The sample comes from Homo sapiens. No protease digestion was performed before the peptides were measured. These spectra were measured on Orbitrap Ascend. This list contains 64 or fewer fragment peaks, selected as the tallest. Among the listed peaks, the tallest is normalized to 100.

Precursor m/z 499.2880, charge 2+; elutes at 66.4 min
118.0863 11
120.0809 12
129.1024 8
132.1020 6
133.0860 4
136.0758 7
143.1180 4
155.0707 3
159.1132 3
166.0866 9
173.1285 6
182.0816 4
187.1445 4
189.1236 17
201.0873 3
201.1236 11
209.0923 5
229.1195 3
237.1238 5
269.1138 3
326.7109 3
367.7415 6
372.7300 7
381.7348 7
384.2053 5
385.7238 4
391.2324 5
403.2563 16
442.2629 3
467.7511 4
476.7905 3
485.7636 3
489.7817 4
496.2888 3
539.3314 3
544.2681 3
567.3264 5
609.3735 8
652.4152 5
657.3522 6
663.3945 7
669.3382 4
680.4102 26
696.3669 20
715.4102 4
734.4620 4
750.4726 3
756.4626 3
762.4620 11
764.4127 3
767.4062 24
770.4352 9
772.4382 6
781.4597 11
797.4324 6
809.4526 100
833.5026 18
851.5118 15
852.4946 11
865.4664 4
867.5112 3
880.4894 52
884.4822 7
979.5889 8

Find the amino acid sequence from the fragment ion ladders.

The precursor ion at m/z 499.2880 carries charge 2+, so its neutral mass is 996.561 Da.

The y series is read from the C-terminus and starts from water plus a proton (19.018):
y1 118.0863: +99.0685 = V
y2 189.1236: +71.0373 = A
y ion 884.4822: +695.3586 = a gap (residues unknown)
End of the y ladder to MH+: 113.09 = L/I

The b series goes from the N-terminus, and its starting value is a proton (1.007):
b ion 496.2888: +495.2815 = a gap (residues unknown)
b ion 609.3735: +113.0847 = L/I
b ion 680.4102: +71.0367 = A
b ion 809.4526: +129.0424 = E
b ion 880.4894: +71.0368 = A
MH+ less water exceeds the last b ion by 99.07, corresponding to V

The complement of y 884.4822 lies 382.19 from b 496.2888: a gap (residues unknown)

Putting the steps together: L[gap 382.19]LAEAV. This is not a full sequence. Leu and Ile weigh the same, so both are written L.

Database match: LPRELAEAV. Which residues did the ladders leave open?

382.19 = PRE (calculated 382.196)
Calculated mass 996.560 Da; observed 996.561 Da.

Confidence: 0.95
Peak assignments:
118.0863: y(1)
189.1236: y(2)
496.2888: b(4)
567.3264: int(PRELA)
609.3735: b(5)
652.4152: a(6)
680.4102: b(6)
696.3669: int(PRELAE)
781.4597: a(7)
809.4526: b(7)
852.4946: a(8)
880.4894: b(8)
884.4822: y(8)